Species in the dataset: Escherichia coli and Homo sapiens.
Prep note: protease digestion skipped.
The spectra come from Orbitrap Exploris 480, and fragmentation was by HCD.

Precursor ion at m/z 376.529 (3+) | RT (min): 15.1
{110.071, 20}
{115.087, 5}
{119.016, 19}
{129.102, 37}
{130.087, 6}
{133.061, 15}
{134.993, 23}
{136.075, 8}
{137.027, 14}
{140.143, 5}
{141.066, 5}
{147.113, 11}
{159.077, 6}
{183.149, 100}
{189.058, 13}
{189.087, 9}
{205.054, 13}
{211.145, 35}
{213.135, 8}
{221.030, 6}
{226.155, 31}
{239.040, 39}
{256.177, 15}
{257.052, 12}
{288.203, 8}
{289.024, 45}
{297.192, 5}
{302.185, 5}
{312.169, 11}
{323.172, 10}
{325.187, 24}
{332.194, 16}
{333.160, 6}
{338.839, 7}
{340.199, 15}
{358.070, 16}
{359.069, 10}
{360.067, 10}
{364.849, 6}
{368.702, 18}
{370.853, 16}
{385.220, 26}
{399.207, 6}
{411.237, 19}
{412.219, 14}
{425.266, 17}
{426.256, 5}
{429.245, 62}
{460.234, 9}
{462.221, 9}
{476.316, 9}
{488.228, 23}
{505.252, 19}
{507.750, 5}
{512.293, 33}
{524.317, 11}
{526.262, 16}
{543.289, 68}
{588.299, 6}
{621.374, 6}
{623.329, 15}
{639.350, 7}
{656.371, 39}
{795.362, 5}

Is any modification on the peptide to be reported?
Nope.

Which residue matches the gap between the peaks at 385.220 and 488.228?
Difference 103.008, in line with cysteine (C) (residue mass 103.009).

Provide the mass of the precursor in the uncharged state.
The calculation (m/z − 1.00728) × 3 returns 1126.565 Da.

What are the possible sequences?
RVECQSHRL (confidence 99%)

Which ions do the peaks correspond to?
imm H: 110.07
y3++: 213.14
b2: 256.18
y2: 288.20
y5-NH3++: 312.17
p-NH3+++: 370.85
b3: 385.22
y3: 425.27
a4: 460.23
b4: 488.23
y4: 512.29
y5-NH3: 623.33